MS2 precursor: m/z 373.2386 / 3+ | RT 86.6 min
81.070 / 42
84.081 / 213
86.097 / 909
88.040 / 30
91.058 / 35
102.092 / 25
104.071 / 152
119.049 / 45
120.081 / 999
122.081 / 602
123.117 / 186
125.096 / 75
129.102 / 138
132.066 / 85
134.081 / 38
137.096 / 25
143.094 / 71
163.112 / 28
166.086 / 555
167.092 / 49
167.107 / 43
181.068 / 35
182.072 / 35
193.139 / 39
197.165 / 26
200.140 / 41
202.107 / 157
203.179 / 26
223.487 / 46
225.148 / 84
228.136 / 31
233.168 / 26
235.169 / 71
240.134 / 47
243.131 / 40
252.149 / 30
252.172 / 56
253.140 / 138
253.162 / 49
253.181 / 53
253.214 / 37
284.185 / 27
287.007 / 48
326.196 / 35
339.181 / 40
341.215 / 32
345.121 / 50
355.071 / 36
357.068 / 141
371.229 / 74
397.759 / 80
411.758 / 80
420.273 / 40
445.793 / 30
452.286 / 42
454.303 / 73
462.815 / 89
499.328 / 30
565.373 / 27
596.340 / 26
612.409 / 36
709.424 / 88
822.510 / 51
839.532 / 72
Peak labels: [(84.081, "imm K-NH3"), (86.097, "imm L/I"), (120.081, "imm F"), (166.086, "y(1)"), (167.092, "y(1) iso1"), (200.140, "int LN-CO"), (228.136, "int LN"), (240.134, "b(2)-H2O"), (371.229, "b(3)"), (411.758, "b(7)-NH3(2+)"), (420.273, "b(7)(2+)"), (454.303, "int ILNI"), (499.328, "b(4)"), (612.409, "b(5)"), (822.510, "b(7)-NH3"), (839.532, "b(7)")]
Suggested sequence: KEIKILNIF
Probability correct: 99%
Alternative assignments: nothing close
Mods: none | Elemental formula: C54H92N12O13 | Mass error: +2.9 ppm | Explained intensity: 50% | Cleavages seen: 5 of 8 | Protein match: Transferrin receptor protein 1 (TFRC, P02786) | Neutral mass: 1116.694 Da

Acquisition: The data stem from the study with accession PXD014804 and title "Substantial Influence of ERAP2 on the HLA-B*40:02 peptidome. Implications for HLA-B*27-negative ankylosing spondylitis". Sample: Homo sapiens. Sample conditions: strain: HMy2.C1R transfected with HLA-B*40:02; material: B lymphoblastoid cells; extract: HLA class I-bound peptides (W6/32 immunoaffinity, acid elution). Take into account that no protease digestion was applied to these peptides. Spectra were recorded on Q Exactive using HCD fragmentation.